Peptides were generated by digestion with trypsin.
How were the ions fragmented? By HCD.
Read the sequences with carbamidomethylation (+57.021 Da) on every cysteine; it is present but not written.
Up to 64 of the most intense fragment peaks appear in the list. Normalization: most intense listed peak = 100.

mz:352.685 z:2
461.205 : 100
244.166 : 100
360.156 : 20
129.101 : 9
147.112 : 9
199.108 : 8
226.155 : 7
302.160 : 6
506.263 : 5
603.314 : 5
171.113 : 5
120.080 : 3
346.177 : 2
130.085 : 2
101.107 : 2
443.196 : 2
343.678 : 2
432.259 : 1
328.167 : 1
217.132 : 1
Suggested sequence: QASSSPK, 35%; or TPNSASK, 25%
Precursor neutral mass: 703.355 Da
Matched peaks for the first candidate: 101.107 is imm. K | 129.101 is y1-H2O | 130.085 is y1-NH3 | 147.112 is y1 | 226.155 is y2-H2O | 244.166 is y2 | 343.678 is parent-H2O++ | 443.196 is b5-H2O | 461.205 is b5